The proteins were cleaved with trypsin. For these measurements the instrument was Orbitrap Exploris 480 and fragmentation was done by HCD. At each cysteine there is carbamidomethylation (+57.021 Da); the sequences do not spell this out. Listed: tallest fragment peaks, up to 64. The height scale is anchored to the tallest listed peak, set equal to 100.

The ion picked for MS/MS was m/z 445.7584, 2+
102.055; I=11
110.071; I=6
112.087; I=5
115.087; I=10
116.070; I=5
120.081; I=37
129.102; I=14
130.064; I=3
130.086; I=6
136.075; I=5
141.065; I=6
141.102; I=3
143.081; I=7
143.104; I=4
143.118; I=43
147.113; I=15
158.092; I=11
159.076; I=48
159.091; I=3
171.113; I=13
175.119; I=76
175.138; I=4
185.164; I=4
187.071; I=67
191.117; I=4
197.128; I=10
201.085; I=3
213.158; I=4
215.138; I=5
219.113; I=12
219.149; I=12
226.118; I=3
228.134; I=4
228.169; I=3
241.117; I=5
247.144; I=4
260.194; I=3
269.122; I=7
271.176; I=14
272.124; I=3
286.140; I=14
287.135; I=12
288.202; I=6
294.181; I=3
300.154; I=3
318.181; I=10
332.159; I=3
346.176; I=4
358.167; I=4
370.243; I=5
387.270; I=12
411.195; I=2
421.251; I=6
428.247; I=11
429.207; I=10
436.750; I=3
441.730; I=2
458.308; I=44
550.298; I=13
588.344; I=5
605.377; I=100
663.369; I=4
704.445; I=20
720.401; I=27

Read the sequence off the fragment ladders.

From precursor m/z 445.7584 and charge 2+, the neutral mass comes to 889.502 Da.

y series, read from the C-terminus, starting from water plus a proton (19.018):
y1 175.119: +156.101 = R
y2 288.202: +113.083 = L/I
y3 387.270: +99.068 = V
y4 458.308: +71.038 = A
y5 605.377: +147.069 = F
y6 704.445: +99.068 = V
Going from the last y ion to the whole peptide (MH+): 186.06 = possibly W, or A + D, or E + G

Starting from a proton (1.007), the b series reads from the N-terminus:
b 187.071: +186.064 = possibly W, or A + D, or E + G
b 286.140: +99.069 = V

These steps get as far as <gap 186.064>VFAVLR, leaving the gaps open. Mass does not tell L from I, so L stands for either.

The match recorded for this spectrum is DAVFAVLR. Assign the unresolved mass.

The gap of 186.064 is DA, calculated 186.064.
The whole peptide comes to 889.502 Da, against 889.502 measured.

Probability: 0.99
What each peak is: 605.377 (y5+) | 175.119 (y1+) | 187.071 (b2+) | 159.076 (a2+) | 458.308 (y4+) | 143.118 (int(AV-CO)) | 120.081 (immonium F) | 704.445 (y6+) | 286.140 (b3+) | 271.176 (y2-NH3+) | 171.113 (int(AV)) | 387.270 (y3+) | 219.113 (int(FA)) | 219.149 (int(VF-CO)) | 158.092 (y1-NH3+) | 318.181 (int(AVF)) | 288.202 (y2+) | 112.087 (immonium R-NH3) | 370.243 (y3-NH3+) | 191.117 (int(FA-CO)) | 247.144 (int(VF)) | 213.158 (int(VL)) | 185.164 (int(VL-CO)) | 436.750 (prec-H2O++)